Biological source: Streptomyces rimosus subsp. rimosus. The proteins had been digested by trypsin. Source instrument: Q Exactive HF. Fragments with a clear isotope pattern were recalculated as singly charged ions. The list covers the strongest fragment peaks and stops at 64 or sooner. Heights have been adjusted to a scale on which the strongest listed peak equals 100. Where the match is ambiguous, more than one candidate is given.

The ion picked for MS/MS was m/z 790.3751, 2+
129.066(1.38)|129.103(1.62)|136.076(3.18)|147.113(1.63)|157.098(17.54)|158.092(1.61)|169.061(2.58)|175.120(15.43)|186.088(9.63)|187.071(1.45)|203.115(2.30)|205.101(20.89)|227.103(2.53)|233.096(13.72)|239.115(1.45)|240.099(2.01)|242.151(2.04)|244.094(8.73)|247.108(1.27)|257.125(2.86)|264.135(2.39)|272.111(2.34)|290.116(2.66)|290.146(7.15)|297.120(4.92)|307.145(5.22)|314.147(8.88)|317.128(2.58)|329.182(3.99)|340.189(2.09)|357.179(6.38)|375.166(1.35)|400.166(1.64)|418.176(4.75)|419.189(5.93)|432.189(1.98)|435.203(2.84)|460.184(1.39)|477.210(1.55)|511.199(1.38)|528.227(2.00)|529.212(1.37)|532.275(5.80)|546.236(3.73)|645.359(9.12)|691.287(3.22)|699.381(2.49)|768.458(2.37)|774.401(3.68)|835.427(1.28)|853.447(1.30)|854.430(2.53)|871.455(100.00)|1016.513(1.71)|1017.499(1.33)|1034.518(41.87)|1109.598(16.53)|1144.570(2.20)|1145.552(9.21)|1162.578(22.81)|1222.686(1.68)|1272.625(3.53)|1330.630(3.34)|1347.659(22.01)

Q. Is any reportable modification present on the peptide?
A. No, none to report.

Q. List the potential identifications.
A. TMGQQYPELLEDR [confident]

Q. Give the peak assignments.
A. 175.120 y1; 290.146 y2; 419.189 y3; 532.275 y4; 645.359 y5; 774.401 y6; 871.455 y7; 1034.518 y8; 1162.578 y9; 1347.659 y11; 233.096 b2; 290.116 b3; 418.176 b4; 546.236 b5; 158.092 y1-NH3; 853.447 y7-H2O; 854.430 y7-NH3; 1016.513 y8-H2O; 1017.499 y8-NH3; 1144.570 y9-H2O; 1145.552 y9-NH3; 1272.625 y10-H2O; 1330.630 y11-NH3; 400.166 b4-H2O; 528.227 b5-H2O; 529.212 b5-NH3; 691.287 b6-H2O; 205.101 a2; 186.088 int GQ; 227.103 int PE; 257.125 int QQ; 314.147 int GQQ; 317.128 int MGQ; 340.189 int PEL; 477.210 int GQQY; 136.076 Y immonium

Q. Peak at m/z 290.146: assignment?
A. Peak m/z 290.146 -> y2: the last 2 residues (DR), charge 1+.

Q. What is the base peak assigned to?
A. Identity of m/z 871.455: y7 - the last 7 residues (PELLEDR), charge 1+.

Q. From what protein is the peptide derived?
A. Alanine--tRNA ligase (alaS2, A0ABY3ZA84), residues 338 to 350.

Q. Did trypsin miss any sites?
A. No missed sites.